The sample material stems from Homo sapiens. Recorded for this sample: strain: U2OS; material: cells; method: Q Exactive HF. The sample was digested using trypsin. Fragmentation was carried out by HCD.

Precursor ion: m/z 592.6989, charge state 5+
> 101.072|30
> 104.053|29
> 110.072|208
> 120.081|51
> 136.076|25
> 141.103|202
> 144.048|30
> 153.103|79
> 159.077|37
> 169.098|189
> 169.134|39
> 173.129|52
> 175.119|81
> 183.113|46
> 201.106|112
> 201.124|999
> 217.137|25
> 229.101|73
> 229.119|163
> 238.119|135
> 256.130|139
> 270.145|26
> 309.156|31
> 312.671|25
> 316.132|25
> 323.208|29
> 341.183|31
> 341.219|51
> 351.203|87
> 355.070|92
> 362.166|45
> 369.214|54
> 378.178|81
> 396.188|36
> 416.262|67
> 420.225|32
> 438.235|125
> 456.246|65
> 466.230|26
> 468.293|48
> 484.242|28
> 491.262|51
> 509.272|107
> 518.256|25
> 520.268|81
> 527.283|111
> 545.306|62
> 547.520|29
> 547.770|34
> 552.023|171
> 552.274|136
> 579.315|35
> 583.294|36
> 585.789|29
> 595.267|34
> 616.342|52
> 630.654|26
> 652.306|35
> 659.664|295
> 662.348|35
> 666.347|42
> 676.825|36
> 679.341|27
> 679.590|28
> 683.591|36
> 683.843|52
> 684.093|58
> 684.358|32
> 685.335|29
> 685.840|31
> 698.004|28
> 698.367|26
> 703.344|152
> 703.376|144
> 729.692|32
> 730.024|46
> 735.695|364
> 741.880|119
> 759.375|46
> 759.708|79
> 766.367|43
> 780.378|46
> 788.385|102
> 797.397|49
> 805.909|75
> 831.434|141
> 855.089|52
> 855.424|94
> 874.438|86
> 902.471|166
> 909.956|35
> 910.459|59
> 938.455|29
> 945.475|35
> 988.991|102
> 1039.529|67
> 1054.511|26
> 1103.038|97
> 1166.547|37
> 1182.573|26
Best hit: DLPASLSAPMSAAHQLQAMHAQSAELQR (99%)
Modifications: none
Error: +4.8 ppm
From protein: Atrophin-1 (ATN1, P54259)
Position in protein: 1125-1152
Species: Homo sapiens
Neutral mass: 2958.458 Da
Labelled peaks: {"a(2)": 201.124, "y(20)³⁺": 735.695, "y(18)³⁺": 659.664, "H immonium": 110.072, "PA-CO internal": 141.103, "PA internal": 169.098, "y(8)": 902.471, "b(2)": 229.119, "y(19)³⁺": 703.344, "y(6)": 703.376, "y(7)": 831.434, "PAS internal": 256.130, "PAS-H2O internal": 238.119, "y(13)²⁺": 741.880, "PM-CO internal": 201.106, "PASLSA internal": 527.283, "y(18)²⁺": 988.991, "y(22)³⁺": 788.385, "y(20)²⁺": 1103.038, "y(24)³⁺ iso1": 855.424, "y(15)²⁺": 874.438, "y(1)": 175.119, "y(9)²⁺": 520.268, "y(21)³⁺ iso1": 759.708, "y(14)²⁺": 805.909, "PM internal": 229.101, "y(9)": 1039.529, "y(3)": 416.262, "a(5)": 456.246, "y(4)": 545.306, "y(16)²⁺ iso1": 910.459, "LPAS internal": 369.214, "y(5)": 616.342, "y(24)³⁺": 855.089, "y(14)-NH3²⁺": 797.397, "y(21)³⁺": 759.375, "b(7)-H2O": 666.347, "AS internal": 159.077, "y(15)³⁺": 583.294, "y(12)-NH3²⁺": 676.825, "y(16)²⁺": 909.956, "y(17)²⁺": 945.475, "b(6)-H2O": 579.315, "PMSAAH internal": 595.267, "b(7)": 684.358, "y(12)²⁺ iso1": 685.840, "Q immonium": 101.072, "M immonium": 104.053, "y(12)²⁺": 685.335, "y(10)²⁺": 585.789, "b(5)": 484.242, "y(19)²⁺": 1054.511, "b(5)-H2O": 466.230, "y(17)³⁺": 630.654, "PMS internal": 316.132}